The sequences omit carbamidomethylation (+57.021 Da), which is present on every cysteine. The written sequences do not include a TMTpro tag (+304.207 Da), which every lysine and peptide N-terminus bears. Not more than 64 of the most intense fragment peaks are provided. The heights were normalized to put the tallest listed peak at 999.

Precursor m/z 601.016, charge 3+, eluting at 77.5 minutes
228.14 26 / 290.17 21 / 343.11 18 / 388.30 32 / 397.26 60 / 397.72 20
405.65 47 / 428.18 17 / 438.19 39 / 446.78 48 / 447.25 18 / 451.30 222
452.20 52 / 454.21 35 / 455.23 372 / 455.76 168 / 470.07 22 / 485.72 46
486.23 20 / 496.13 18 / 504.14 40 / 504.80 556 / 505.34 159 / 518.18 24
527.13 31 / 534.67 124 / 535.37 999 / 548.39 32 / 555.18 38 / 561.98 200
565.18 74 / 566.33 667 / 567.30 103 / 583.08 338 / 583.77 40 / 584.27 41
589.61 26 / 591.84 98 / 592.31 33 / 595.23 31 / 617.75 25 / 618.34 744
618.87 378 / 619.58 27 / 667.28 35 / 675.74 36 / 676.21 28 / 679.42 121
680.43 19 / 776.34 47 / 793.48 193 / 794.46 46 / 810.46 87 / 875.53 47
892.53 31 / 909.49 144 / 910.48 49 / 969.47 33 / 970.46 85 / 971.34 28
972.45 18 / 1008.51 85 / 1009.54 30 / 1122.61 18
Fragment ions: 451.30 is y1+ +K, 566.33 is y2+ +D, 679.42 is y3+ +L, 793.48 is y4+ +N, 397.26 is y4++, 892.53 is y5+ +V, 535.37 is b2+ +TE, 810.46 is b4+ +FQ, 909.49 is b5+ +V, 455.23 is b5++, 1008.51 is b6+ +V, 504.80 is b6++, 1122.61 is b7+ +N, 561.98 is b7++, 618.34 is b8++ +L, 548.39 is y2-H2O+, 875.53 is y5-NH3+, 452.20 is y1+ M+1, 567.30 is y2+ M+1, 680.43 is y3+ M+1, 794.46 is y4+ M+1, 910.48 is b5+ M+1, 1009.54 is b6+ M+1
Shortlist:
#1 TEFQVVNLDK: firm, 99%
PTMs: only the fixed ones; Molecular formula: C69[13C]14H135N15[15N]4O24; Monoisotopic mass: 1800.0278 Da; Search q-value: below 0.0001; Protein match: Large ribosomal subunit protein uL15 (rplO, A0A291QDY6); Neutral mass: 1800.026 Da; Order not shown by the fragments: T1-E2, F3-Q4

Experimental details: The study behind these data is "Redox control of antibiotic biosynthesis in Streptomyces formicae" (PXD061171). Sample: Streptomyces formicae. Conditions of this sample: material: whole-cell biomass; medium: SFM agar; time: 5 days growth. Proteins were cut into peptides with trypsin. These are CID spectra acquired on Orbitrap Eclipse. Expect fragment mass errors of up to 0.5 m/z.